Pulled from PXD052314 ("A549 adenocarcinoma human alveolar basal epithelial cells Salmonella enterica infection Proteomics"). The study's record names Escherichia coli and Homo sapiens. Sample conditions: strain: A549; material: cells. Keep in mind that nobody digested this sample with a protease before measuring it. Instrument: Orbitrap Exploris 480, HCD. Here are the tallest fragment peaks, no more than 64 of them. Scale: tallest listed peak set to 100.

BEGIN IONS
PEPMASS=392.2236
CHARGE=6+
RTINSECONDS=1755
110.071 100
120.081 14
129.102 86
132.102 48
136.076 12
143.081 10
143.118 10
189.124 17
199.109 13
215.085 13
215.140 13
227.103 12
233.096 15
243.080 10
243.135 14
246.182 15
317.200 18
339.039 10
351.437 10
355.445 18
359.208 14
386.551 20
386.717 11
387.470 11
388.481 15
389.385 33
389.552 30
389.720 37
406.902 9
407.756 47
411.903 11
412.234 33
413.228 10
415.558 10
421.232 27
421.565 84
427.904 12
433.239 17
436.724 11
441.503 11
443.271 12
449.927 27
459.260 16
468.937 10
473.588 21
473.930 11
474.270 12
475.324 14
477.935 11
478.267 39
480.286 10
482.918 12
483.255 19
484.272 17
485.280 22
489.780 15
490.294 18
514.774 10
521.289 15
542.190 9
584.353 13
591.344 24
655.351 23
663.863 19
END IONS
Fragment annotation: imm H = 110.071, y2 = 246.182, prec-17^6 = 389.385, prec-17^6 iso1 = 389.552, prec-17^6 iso2 = 389.720, y7^2 = 407.756, y8^2 = 443.271, y4 = 475.324, b12-17^2 = 655.351, b12^2 = 663.863
Best match: KNSQKIDRLDGAHAPELTKKV (90%)
Formula: C101H174N32O32
Monoisotopic mass: 2347.2972 Da
Bonds covered: 5 of 20
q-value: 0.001
Protein's organism: Homo sapiens
Measured neutral mass: 2347.298 Da
Order not fixed by the main ion series: K1-A12, P15-L17, T18-K19, K20-V21